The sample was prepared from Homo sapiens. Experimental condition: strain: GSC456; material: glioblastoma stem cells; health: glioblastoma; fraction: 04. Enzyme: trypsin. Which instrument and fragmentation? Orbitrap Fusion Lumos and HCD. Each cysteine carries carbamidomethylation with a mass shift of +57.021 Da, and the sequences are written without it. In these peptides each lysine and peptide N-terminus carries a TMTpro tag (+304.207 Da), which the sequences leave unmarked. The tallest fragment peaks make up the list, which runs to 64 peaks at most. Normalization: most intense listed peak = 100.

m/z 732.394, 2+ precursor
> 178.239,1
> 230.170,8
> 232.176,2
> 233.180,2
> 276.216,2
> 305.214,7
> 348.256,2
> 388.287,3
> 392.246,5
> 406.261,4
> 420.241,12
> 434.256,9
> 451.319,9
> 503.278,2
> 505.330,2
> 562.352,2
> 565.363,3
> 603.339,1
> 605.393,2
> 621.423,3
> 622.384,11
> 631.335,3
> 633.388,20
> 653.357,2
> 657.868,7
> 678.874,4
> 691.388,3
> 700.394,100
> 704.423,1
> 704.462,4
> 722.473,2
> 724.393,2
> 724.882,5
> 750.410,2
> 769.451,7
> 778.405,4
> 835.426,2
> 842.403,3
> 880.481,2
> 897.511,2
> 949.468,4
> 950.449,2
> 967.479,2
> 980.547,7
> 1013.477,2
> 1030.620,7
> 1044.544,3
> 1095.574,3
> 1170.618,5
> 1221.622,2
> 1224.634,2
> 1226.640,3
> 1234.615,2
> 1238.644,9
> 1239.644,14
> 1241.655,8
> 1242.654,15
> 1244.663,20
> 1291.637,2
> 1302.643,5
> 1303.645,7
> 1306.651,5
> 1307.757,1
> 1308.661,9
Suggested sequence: DM(ox)QFGNK (90%)
Modifications: oxidation on M2
Elemental formula: C51[13C]14H104N12[15N]4O19S
Theoretical neutral mass: 1462.7735 Da
Intensity explained: 46%
Bonds covered: 6 of 6
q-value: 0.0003
Organism: Homo sapiens
Observed mass: 1462.773 Da
Stretches of unproven order: none
Annotated peaks: 305.214 intact tag, 392.246 a1, 420.241 b1, 451.319 y1, 503.278 b2-CH4SO, 565.363 y2, 622.384 y3, 631.335 b3-CH4SO, 700.394 precursor-CH4SO(2+), 769.451 y4, 778.405 b4-CH4SO, 835.426 b5-CH4SO, 842.403 b4, 880.481 y5-NH3, 897.511 y5, 949.468 b6-CH4SO, 980.547 y6-CH4SO, 1044.544 y6